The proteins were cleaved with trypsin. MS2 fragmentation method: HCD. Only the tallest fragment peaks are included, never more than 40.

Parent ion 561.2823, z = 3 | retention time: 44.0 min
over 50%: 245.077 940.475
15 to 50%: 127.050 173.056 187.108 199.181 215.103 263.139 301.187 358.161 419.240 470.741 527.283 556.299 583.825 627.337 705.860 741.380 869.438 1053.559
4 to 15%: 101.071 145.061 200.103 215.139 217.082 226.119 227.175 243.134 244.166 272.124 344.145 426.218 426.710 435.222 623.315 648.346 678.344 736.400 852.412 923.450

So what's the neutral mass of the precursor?
1680.825 Da. Working: subtract the proton mass 1.00728 from the m/z, then multiply by 3.

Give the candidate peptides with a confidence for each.
GDVDELIAQNAHRPF
Probability: 99%

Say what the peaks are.
immonium Q 101.071, a2 145.061, b2 173.056, internal DV-CO 187.108, internal LI-CO 199.181, internal AQ 200.103, internal DV 215.103, internal EL-CO 215.139, internal DE-CO 217.082, internal LI 227.175, internal EL 243.134, internal DE 245.077, y2 263.139, b3 272.124, internal VDE 344.145, internal DEL 358.161, y3 419.240, y7-NH3²⁺ 426.710, y7²⁺ 435.222, y8²⁺ 470.741, y9²⁺ 527.283, y4 556.299, y10²⁺ 583.825, y5 627.337, y11²⁺ 648.346, y12²⁺ 705.860, y6 741.380, y7-NH3 852.412, y7 869.438, b9-H2O 923.450, y8 940.475, y9 1053.559